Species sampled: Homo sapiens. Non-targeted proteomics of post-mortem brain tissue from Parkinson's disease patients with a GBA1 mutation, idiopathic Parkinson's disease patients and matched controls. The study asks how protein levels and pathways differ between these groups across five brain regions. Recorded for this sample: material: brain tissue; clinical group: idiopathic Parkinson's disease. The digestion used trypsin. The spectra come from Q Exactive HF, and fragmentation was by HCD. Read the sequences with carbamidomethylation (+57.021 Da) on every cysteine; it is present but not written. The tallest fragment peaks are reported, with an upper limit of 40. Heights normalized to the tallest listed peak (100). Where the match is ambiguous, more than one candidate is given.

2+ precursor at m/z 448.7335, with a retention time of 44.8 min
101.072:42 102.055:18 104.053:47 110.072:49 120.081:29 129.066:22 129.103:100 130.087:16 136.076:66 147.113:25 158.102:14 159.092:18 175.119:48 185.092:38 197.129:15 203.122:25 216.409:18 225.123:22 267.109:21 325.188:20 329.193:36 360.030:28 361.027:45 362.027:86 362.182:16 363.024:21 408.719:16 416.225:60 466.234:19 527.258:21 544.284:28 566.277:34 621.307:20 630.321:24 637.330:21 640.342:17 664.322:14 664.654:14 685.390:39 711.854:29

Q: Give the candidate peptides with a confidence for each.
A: (-17.03)-QLGAQSPGR 0.99

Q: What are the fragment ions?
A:
- y4+, 416.225
- y1+, 175.119
- Q immonium, 101.072
- y3+, 329.193
- y5+, 544.284
- b2+, 225.123
- y5-NH3+, 527.258
- a2+, 197.129

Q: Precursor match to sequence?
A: The computed m/z is 448.7329; the error is therefore +1.4 ppm.

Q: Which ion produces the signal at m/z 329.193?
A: Identity of m/z 329.193: y3+ - the last 3 residues (PGR), charge 1+.

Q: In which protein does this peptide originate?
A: Microtubule-associated protein 1B (MAP1B, P46821), residues 1071 to 1079 (other genes whose proteins hold it: 1).